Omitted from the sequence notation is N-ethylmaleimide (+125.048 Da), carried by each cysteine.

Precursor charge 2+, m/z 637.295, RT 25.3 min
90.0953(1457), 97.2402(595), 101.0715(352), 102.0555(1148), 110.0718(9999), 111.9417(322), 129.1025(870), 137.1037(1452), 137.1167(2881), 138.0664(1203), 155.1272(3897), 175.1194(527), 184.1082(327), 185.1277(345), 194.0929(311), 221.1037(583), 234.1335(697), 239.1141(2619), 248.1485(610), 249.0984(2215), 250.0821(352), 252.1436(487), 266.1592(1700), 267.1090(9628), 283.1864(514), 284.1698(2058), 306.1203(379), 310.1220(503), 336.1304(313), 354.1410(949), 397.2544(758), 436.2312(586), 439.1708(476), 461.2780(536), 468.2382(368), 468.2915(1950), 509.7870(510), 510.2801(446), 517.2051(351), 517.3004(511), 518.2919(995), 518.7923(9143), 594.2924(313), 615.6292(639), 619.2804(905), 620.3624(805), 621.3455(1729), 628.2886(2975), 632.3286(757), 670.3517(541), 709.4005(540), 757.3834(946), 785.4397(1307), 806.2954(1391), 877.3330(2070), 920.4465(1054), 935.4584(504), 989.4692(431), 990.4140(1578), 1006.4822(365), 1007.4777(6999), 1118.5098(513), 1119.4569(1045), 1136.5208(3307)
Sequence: HESYSSDALEK[+8.0142]
Conf.: 0.99
Modified residues: a heavy SILAC label on K11
Chemical formula: C47[13C]6H80N12[15N]2O22
Theoretical neutral mass: 1272.5714 Da
Explained intensity: 66%
Source protein: DNA-binding protein modulo (mod, P13469)
Protein positions: 350-360
Species: Drosophila melanogaster
Identified fragments:
| m/z | ion |
|---|---|
| 102.06 | imm. E |
| 110.07 | imm. H |
| 137.12 | y1-H2O |
| 155.13 | y1 |
| 185.13 | int(AL) |
| 239.11 | a2 |
| 249.10 | b2-H2O |
| 266.16 | y2-H2O |
| 267.11 | b2 |
| 284.17 | y2 |
| 336.13 | b3-H2O |
| 354.14 | b3 |
| 397.25 | y3 |
| 439.17 | b8++ |
| 468.29 | y4 |
| 517.21 | b4 |
| 628.29 | precursor-H2O++ |
| 670.35 | y6 |
| 757.38 | y7 |
| 806.30 | b7 |
| 877.33 | b8 |
| 920.45 | y8 |
| 989.47 | y9-H2O |
| 990.41 | b9 |
| 1007.48 | y9 |
| 1118.51 | y10-H2O |
| 1119.46 | b10 |
| 1136.52 | y10 |

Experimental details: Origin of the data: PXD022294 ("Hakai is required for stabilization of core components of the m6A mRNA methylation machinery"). Source organism: Drosophila melanogaster. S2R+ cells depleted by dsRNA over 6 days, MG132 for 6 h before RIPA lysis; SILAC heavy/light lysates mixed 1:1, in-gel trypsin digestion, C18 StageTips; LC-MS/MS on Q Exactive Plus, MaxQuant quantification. Experimental condition: strain: S2R+; material: cells; silac mix: Hakai knockdown (heavy) vs lacZ control knockdown (light), forward. Protein digestion was performed with trypsin. Fragmentation by HCD; spectra measured on Q Exactive Plus.